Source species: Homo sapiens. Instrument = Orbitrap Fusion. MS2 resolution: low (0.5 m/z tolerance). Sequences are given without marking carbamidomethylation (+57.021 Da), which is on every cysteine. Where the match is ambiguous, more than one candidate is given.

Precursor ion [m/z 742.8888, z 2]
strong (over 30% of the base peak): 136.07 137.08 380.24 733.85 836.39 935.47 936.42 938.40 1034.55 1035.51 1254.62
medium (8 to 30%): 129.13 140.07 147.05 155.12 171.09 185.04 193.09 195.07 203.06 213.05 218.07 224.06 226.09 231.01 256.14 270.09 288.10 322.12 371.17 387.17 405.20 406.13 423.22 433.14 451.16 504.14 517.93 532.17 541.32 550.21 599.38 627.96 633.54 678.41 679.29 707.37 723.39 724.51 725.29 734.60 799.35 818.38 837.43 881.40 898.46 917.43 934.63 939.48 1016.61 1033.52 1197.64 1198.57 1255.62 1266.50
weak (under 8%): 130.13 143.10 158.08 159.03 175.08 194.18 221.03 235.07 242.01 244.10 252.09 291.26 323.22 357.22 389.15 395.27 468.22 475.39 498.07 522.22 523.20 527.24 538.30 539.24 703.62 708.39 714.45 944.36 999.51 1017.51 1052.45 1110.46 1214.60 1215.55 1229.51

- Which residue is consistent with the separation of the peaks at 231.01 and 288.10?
  The gap is 57.09, which matches glycine (G), residue mass 57.02.

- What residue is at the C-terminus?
  Lysine, i.e. K.

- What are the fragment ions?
  136.07 imm(Y)
155.12 y1+
203.06 a2+
213.05 b2-H2O+
231.01 b2+
256.14 y2+
270.09 b3-H2O+
288.10 b3+
357.22 y3+
423.22 a4+
433.14 b4-H2O+
451.16 b4+
468.22 y8++
517.93 y9++
522.22 a5+
532.17 b5-H2O+
541.32 y5+
550.21 b5+
599.38 y10++
627.96 y11++
678.41 y12++
707.37 y6+
708.39 y6+ 13C
733.85 p-H2O++
818.38 y7-H2O+
836.39 y7+
837.43 y7+ 13C
935.47 y8+
936.42 y8+ 13C
944.36 b8+
1034.55 y9+
1035.51 y9+ 13C
1110.46 b10-H2O+
1197.64 y10+
1198.57 y10+ 13C
1229.51 b11+
1254.62 y11+
1255.62 y11+ 13C

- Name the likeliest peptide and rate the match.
  ETGYVVER(+10)PSTTK(+8) - 99%